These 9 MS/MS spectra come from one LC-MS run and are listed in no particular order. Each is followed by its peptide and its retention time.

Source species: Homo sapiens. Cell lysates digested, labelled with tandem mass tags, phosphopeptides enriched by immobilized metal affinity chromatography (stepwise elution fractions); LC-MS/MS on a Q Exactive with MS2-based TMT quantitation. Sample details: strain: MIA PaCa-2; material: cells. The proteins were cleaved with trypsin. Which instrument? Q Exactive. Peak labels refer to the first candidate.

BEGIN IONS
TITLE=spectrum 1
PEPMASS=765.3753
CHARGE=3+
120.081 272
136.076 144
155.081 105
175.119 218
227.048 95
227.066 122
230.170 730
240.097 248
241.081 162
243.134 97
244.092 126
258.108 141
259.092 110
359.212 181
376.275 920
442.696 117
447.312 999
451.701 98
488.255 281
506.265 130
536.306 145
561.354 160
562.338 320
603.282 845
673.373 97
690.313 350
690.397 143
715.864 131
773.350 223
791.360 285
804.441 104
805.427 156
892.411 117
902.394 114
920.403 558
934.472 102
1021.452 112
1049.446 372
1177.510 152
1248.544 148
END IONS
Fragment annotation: y_1 (376.28), y_2 (447.31), y_3 (561.35), y_5 (804.44), b_1 (359.21), b_2 (488.26), b_3 (603.28), b_4 (690.31), b_5 (791.36), b_6 (920.40), b_7 (1049.45), b_8 (1177.51), b_9 (1248.54), b_5-H2O (773.35), b_6-H2O (902.39), a_6 (892.41), a_7 (1021.45), internal EQ-H2O (240.10), internal EE-H2O (241.08), internal LE (243.13), internal DQ (244.09), internal EQ (258.11), internal EE (259.09), cleaved tag (230.17)
Putative IDs:
1) (tmt)-EEN(deam)STEEQALEDQNAK(tmt) | 99%
Elution time: 75.7 minutes

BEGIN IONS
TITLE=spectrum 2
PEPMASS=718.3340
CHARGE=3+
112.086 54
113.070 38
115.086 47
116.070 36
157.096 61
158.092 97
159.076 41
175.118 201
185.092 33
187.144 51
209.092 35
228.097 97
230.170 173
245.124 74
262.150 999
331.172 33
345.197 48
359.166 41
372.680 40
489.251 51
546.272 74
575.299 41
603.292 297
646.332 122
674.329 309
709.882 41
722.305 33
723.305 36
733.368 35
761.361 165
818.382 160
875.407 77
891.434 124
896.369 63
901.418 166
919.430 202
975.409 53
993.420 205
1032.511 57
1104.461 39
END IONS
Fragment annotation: y_1 (175.12), y_2 (262.15), y_8 (722.31), y_10 (896.37), y_11 (993.42), b_1 (345.20), b_3 (489.25), b_4 (546.27), b_5 (603.29), b_6 (674.33), b_7 (761.36), b_8 (818.38), b_9 (919.43), b_10 (1032.51), y_1-NH3 (158.09), y_2-NH3 (245.12), y_3-H2O (359.17), y_11-H2O (975.41), y_12-NH3 (1104.46), b_9-H2O (901.42), a_5 (575.30), a_6 (646.33), a_7 (733.37), a_9 (891.43), internal PS-CO (157.10), internal AS (159.08), internal PS (185.09), immonium R-NH3 (112.09), cleaved tag (230.17)
Putative IDs:
1) (tmt)-DGSGGASGTLQPSSGGGSSN(deam)SR | 98%
Elution time: 47.9 minutes

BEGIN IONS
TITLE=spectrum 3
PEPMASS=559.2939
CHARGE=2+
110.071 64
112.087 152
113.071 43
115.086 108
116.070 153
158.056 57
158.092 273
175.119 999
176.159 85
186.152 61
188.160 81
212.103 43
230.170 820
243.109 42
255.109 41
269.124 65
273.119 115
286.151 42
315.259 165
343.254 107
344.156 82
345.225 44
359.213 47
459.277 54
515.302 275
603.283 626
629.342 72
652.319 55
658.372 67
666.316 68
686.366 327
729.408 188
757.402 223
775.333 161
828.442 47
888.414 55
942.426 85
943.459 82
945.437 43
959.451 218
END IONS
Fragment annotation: y_1 (175.12), y_7 (603.28), y_9 (775.33), b_1 (343.25), b_3 (515.30), b_5 (629.34), b_6 (686.37), b_7 (757.40), b_8 (828.44), b_9 (943.46), y_1-NH3 (158.09), y_2-NH3 (273.12), y_3-NH3 (344.16), a_1 (315.26), a_6 (658.37), a_7 (729.41), internal GGGA (243.11), immonium R-NH3 (112.09), cleaved tag (230.17)
Putative IDs:
1) (tmt)-IGDGGGAADR | 99%
Elution time: 44.0 minutes

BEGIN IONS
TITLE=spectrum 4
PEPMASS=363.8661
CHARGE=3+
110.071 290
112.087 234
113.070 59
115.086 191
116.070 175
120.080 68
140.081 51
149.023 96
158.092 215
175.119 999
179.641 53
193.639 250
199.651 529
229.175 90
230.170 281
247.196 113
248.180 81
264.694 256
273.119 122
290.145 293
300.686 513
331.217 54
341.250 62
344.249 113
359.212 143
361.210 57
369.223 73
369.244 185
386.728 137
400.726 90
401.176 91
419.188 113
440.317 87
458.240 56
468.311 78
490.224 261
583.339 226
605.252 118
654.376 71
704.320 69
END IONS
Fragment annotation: y_1 (175.12), y_2 (290.15), y_3 (419.19), y_4 (490.22), y_5 (605.25), y_6 (704.32), b_1^2 (193.64), b_3^2 (300.69), b_5^2 (400.73), b_6^2 (458.24), y_1-NH3 (158.09), y_2-NH3 (273.12), y_3-H2O (401.18), b_2-NH3 (468.31), b_3-NH3 (583.34), b_4-NH3 (654.38), immonium R-NH3 (112.09), cleaved tag (230.17)
Putative IDs:
1) (tmt)-RVDAEN(deam)R | 99%
Elution time: 32.1 minutes

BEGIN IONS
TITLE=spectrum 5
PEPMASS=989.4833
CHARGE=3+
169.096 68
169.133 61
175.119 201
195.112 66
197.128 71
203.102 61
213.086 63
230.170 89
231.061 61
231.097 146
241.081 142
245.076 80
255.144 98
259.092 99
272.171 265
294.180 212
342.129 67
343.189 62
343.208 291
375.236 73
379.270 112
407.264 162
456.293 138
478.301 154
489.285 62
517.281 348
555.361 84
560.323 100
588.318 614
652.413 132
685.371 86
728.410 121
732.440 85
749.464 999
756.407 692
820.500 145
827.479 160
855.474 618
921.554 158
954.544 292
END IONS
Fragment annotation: y_1 (175.12), y_2 (272.17), y_3 (343.21), y_4 (456.29), y_5 (555.36), y_6 (652.41), y_7 (749.46), y_7^2 (375.24), y_8 (820.50), y_9 (921.55), b_3 (517.28), b_4 (588.32), b_5 (685.37), b_6 (756.41), b_7 (855.47), b_8 (954.54), y_2-NH3 (255.14), y_7-NH3 (732.44), a_3 (489.29), a_4 (560.32), a_6 (728.41), a_7 (827.48), internal AP (169.10), internal PV-CO (169.13), internal PP (195.11), internal PV (197.13), internal TE-CO (203.10), internal TE-H2O (213.09), internal DD (231.06), internal TE (231.10), internal EE-H2O (241.08), internal ED (245.08), internal EE (259.09), internal PPV (294.18), internal PPVI (407.26), internal PPVIA (478.30), cleaved tag (230.17)
Putative IDs:
1) (tmt)-GTEAPAVVTEEEDDDEETAPPVIAPR | 99%
Elution time: 99.3 minutes

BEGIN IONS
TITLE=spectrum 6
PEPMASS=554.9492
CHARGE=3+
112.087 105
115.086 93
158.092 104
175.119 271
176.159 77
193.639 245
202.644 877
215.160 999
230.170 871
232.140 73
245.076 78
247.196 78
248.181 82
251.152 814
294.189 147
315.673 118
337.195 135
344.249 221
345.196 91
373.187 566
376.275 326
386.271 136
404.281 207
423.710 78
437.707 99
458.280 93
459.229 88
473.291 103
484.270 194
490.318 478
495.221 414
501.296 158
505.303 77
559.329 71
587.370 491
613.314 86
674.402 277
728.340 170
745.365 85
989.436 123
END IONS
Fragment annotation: y_1 (376.28), y_2 (490.32), y_3 (587.37), y_3^2 (294.19), y_4 (674.40), b_1 (386.27), b_1^2 (193.64), b_2 (501.30), b_2^2 (251.15), b_3^2 (315.67), b_4 (745.37), b_4^2 (373.19), b_5^2 (437.71), b_6 (989.44), b_6^2 (495.22), y_2-NH3 (473.29), b_2-NH3 (484.27), b_3-NH3 (613.31), b_4-NH3 (728.34), internal N(deam)E (245.08), immonium R-NH3 (112.09), cleaved tag (230.17)
Putative IDs:
1) (tmt)-RN(deam)EDEDSPNK(tmt) | 99%
Elution time: 42.6 minutes

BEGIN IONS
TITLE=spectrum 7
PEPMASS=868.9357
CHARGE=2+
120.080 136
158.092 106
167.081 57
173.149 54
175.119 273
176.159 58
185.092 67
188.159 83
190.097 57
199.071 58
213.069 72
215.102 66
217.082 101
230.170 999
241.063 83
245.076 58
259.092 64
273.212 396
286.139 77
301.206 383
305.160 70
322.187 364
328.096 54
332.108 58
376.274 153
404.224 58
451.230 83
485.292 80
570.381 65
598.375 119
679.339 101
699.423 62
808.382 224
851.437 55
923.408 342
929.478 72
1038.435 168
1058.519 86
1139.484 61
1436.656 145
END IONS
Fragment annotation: y_1 (175.12), y_2 (322.19), y_3 (451.23), y_5 (679.34), y_6 (808.38), y_7 (923.41), y_8 (1038.44), y_9 (1139.48), y_12 (1436.66), b_1 (301.21), b_3 (485.29), b_4 (598.38), b_5 (699.42), b_7 (929.48), b_8 (1058.52), y_1-NH3 (158.09), y_2-NH3 (305.16), a_1 (273.21), a_4 (570.38), internal PS-H2O (167.08), internal PS (185.09), internal TN(deam)-H2O (199.07), internal TN(deam) (217.08), internal DE (245.08), internal EE (259.09), internal TN(deam)D (332.11), immonium F (120.08), cleaved tag (230.17)
Putative IDs:
1) (tmt)-APSLTN(deam)DEVEEFR | 90%
Elution time: 95.6 minutes

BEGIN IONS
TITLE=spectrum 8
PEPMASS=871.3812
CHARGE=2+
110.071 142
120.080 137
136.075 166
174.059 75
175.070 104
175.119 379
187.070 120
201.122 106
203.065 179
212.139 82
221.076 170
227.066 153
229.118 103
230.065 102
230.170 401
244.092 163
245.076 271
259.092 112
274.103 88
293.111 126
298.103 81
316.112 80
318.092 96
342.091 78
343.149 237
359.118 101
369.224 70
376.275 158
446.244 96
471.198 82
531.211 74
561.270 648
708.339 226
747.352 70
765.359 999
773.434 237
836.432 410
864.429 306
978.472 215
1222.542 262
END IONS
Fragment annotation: y_2 (221.08), b_2 (446.24), b_3 (561.27), b_4 (708.34), b_5 (765.36), b_6 (864.43), b_7 (978.47), b_9 (1222.54), y_2-H2O (203.07), y_3-H2O (318.09), b_5-H2O (747.35), a_6 (836.43), internal AD (187.07), internal DL-CO (201.12), internal ED-H2O (227.07), internal DL (229.12), internal NE (244.09), internal ED (245.08), internal ADS (274.10), internal NED (359.12), immonium F (120.08), cleaved tag (230.17)
Putative IDs:
1) (tmt)-SEDFGVNEDLADSD | 99%
Elution time: 96.6 minutes

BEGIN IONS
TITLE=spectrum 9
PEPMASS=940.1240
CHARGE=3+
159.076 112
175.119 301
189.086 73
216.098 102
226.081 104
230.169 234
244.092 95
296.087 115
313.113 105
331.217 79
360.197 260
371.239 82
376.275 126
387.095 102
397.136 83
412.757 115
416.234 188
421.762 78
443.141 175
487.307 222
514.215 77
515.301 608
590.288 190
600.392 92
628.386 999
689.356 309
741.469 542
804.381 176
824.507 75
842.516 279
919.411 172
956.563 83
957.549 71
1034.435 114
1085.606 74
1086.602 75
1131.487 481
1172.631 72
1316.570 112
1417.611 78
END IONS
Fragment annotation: y_1 (175.12), y_3 (360.20), y_5 (590.29), y_6 (689.36), y_7 (804.38), y_8 (919.41), y_9 (1034.44), y_10 (1131.49), y_12 (1316.57), y_13 (1417.61), b_2 (416.23), b_3 (515.30), b_4 (628.39), b_5 (741.47), b_6 (842.52), b_7 (956.56), b_8 (1085.61), b_9 (1172.63), b_6-H2O (824.51), a_1 (331.22), a_3 (487.31), a_4 (600.39), internal SA (159.08), internal ST (189.09), internal TN (216.10), internal NE-H2O (226.08), internal NE (244.09), internal PDN(deam)D (443.14), cleaved tag (230.17), b_8+i (1086.60)
Putative IDs:
1) (tmt)-EGVILTNESAASTGQPDN(deam)DVTEGQR | 99%
Elution time: 86.8 minutes